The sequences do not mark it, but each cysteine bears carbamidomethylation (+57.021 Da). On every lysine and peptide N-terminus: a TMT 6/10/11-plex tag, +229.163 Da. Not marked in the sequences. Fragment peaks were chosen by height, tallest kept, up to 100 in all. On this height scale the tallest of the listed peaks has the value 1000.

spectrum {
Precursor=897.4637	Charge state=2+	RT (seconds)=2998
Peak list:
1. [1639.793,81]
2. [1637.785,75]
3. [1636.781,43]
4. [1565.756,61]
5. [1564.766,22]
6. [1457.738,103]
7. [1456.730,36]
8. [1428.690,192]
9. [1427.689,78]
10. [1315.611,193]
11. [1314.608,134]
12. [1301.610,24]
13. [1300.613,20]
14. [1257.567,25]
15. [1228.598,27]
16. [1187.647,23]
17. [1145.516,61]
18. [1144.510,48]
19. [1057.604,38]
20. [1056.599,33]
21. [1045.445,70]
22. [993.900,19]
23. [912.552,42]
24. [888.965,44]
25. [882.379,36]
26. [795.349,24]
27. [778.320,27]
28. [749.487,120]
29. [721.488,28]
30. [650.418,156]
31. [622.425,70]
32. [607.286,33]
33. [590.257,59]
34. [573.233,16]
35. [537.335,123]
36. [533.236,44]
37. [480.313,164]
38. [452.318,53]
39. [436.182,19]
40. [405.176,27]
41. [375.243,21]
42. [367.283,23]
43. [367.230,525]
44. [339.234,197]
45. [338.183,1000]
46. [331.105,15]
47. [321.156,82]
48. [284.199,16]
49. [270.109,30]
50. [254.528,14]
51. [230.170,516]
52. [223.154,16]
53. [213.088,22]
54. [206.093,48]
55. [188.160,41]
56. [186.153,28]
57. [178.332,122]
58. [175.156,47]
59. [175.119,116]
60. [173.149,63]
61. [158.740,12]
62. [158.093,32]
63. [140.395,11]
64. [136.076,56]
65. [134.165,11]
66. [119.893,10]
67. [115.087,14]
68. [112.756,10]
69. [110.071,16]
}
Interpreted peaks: y(1) = 175.119, y(2) = 338.183, y(5) = 607.286, y(7) = 795.349, y(8) = 882.379, y(9) = 1045.445, y(10) = 1144.510, y(12) = 1314.608, y(13) = 1427.689, b(1) = 367.230, b(2) = 480.313, b(3) = 537.335, b(4) = 650.418, b(5) = 749.487, b(6) = 912.552, b(8) = 1056.599, b(9) = 1187.647, y(1)-NH3 = 158.093, y(2)-NH3 = 321.156, y(3)-NH3 = 436.182, y(4)-NH3 = 533.236, y(5)-NH3 = 590.257, y(7)-NH3 = 778.320, a(1) = 339.234, a(2) = 452.318, a(4) = 622.425, a(5) = 721.488, internal PD = 213.088, internal GPD = 270.109, internal IGL = 284.199, H immonium = 110.071, Y immonium = 136.076, whole tag = 230.170, b(8)+i = 1057.604, y(10)+i = 1145.516, y(12)+i = 1315.611
Likeliest peptide: HIGLVYSGMGPDYR (very high, 99%)
Modified residues: only the fixed ones
Formula: C78[13C]4H125N20[15N]O22S
Calculated mass: 1792.9133 Da
Precursor error: -0.3 ppm
Matched intensity: 76%
Backbone bonds with an ion: 11 of 13
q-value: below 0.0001
Protein: Proteasome subunit alpha type-2 (PSMA2, P25787)
Protein positions: 71-84
Species: Homo sapiens
Neutral mass: 1792.913 Da
Order not shown by the fragments: G10-D12

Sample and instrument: Sample organism: Homo sapiens. Recorded for this sample: material: cultured cells. Proteolysis: trypsin. Run on Orbitrap Fusion Lumos, fragmented with HCD.